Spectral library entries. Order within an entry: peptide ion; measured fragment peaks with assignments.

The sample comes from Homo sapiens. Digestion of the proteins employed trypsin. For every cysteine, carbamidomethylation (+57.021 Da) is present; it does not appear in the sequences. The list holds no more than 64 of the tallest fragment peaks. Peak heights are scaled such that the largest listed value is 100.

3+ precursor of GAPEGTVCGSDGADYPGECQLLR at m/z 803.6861
972.500: 100 y8
875.447: 14 y7
1135.563: 8 y9
1146.441: 7
689.382: 5 y5
1274.505: 5 b14
663.208: 4
594.291: 4 b7-18
175.120: 3 y1
284.126: 3 internal-PEG
227.104: 2 internal-PE
1437.567: 2 b15
288.205: 2 y2
513.234: 2 b6
1250.585: 2 y10
818.425: 2 y6
612.304: 2 b7
975.492: 1
367.165: 1
484.242: 1 internal-PEGTV
503.175: 1
529.351: 1 y4
772.333: 1 b8
466.231: 1
1256.488: 1 b14-18
1419.554: 1 b15-18
155.082: 1 internal-PG
819.417: 1
644.275: 1 internal-PEGTVC
1251.607: 1
401.290: 1 y3
920.347: 1
Probability: 99%

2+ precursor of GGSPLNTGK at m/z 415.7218
629.365: 100 y6
532.312: 23 y5
698.386: 21 y7-18
419.227: 16 y4
627.356: 8
716.401: 7 y7
305.182: 7 y3
627.351: 6
202.084: 6 b3
175.122: 5
344.977: 5
755.412: 5 y8-18
280.168: 4
156.077: 4
183.150: 4 internal-PL-28
147.114: 4 y1
204.136: 4 y2
611.348: 4
157.062: 4
386.217: 4
499.305: 3
185.093: 3 internal-SP
733.350: 3
811.416: 3
399.232: 3
345.214: 3
157.098: 3 internal-SP-28
618.321: 3
174.088: 2 a3
402.202: 2 y4-17
542.293: 2
325.188: 2 internal-PLN
211.145: 2 internal-PL
610.336: 2
184.072: 2 b3-18
407.221: 2
426.236: 1 internal-PLNT
717.393: 1
167.082: 1 internal-SP-18
143.118: 1
171.115: 1
326.972: 1
306.677: 1 y6-17(2+)
605.325: 1
501.270: 1
145.062: 1 internal-GS
514.299: 1 y5-18
313.151: 1
186.124: 1 y2-18
Probability: 99%